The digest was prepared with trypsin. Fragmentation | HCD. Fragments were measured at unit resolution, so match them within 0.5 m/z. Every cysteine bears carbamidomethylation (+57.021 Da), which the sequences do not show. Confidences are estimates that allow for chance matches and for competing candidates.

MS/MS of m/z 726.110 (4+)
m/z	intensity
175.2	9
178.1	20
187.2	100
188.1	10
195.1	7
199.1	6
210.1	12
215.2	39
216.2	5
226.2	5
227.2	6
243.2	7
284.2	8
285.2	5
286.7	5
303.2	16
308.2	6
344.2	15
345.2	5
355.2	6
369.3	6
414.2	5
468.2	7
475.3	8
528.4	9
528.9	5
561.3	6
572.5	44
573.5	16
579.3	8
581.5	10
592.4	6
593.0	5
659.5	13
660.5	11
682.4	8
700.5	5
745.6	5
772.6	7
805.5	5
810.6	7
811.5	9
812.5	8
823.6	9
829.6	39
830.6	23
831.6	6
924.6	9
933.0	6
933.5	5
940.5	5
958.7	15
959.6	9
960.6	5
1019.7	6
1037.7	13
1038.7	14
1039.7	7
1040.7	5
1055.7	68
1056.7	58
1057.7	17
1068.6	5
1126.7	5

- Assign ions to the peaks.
  175.2 y1; 475.3 y4; 572.5 y5; 286.7 y5(2+); 659.5 y6; 772.6 y7; 829.6 y8; 958.7 y9; 1055.7 y10; 528.4 y10(2+); 592.4 y11(2+); 933.0 y17(2+); 215.2 b2; 811.5 b7; 924.6 b8; 1038.7 y10-NH3; 1019.7 b9-H2O; 187.2 a2; 573.5 y5 M+1; 830.6 y8 M+1; 959.6 y9 M+1; 1039.7 y10-NH3 M+1

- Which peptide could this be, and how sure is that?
  - TLELGHCIIHAENDDKPEGLSPSVNR	0.99

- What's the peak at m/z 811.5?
  The identity of the m/z 811.5 peak is b7: the first 7 residues (TLELGHC), charge 1+.

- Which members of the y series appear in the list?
  y1, y4, y5, y6, y7, y8, y9, y10, y11 and y17.

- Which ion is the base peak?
  It is a2 at m/z 187.2: the first 2 residues (TL), charge 1+, minus CO.

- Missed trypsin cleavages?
  No missed sites.